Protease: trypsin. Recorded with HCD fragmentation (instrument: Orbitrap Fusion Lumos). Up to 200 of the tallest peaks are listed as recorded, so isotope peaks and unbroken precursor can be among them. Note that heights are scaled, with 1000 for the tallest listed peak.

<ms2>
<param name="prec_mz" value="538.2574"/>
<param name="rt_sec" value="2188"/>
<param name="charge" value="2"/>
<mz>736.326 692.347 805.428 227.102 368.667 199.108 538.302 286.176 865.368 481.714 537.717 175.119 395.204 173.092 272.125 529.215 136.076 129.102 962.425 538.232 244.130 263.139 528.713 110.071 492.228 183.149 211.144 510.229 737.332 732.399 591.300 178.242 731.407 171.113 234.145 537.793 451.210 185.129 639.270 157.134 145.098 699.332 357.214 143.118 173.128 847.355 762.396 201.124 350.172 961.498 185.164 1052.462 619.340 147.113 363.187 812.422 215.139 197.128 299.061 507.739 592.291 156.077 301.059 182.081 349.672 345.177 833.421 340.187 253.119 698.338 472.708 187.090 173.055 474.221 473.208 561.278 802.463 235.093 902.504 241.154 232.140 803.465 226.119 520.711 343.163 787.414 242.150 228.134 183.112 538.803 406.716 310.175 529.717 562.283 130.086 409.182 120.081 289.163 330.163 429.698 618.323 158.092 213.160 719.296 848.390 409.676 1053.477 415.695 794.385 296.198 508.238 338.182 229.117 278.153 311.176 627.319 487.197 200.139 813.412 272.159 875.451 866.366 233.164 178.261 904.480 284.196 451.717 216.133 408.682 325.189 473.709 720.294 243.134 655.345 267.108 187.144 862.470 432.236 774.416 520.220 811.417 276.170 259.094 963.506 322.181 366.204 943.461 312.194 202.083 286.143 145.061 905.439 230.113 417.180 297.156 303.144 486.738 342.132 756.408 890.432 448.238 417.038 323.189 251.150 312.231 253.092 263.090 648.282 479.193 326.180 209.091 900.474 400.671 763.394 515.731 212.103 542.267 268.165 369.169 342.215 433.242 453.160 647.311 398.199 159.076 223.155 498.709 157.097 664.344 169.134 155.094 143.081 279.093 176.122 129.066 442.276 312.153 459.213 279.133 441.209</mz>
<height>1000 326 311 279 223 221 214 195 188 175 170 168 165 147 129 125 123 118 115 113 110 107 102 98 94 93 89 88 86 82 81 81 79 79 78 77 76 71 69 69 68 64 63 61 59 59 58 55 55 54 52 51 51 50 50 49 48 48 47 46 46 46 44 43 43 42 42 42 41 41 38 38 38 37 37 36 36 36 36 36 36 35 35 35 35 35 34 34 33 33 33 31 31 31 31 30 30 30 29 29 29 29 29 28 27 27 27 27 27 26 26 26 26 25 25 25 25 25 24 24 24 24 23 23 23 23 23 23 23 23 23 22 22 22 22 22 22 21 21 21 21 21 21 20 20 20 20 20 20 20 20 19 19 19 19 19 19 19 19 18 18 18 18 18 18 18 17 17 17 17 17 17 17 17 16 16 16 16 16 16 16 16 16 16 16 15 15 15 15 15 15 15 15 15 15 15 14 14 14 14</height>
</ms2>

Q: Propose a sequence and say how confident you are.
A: LPEPEDYGR (near certain)

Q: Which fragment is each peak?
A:
m/z 175.119: y(1)
m/z 232.140: y(2)
m/z 395.204: y(3)
m/z 510.229: y(4)
m/z 639.270: y(5)
m/z 736.326: y(6)
m/z 368.667: y(6)++
m/z 865.368: y(7)
m/z 962.425: y(8)
m/z 481.714: y(8)++
m/z 211.144: b(2)
m/z 340.187: b(3)
m/z 158.092: y(1)-NH3
m/z 719.296: y(6)-NH3
m/z 847.355: y(7)-H2O
m/z 472.708: y(8)-H2O++
m/z 183.149: a(2)
m/z 312.194: a(3)
m/z 342.132: PED internal
m/z 136.076: imm(Y)
m/z 176.122: y(1) 13C
m/z 369.169: y(6)++ 13C
m/z 473.208: y(8)-H2O++ 13C
m/z 473.709: y(8)-H2O++ 13C2
m/z 720.294: y(6)-NH3 13C
m/z 737.332: y(6) 13C
m/z 866.366: y(7) 13C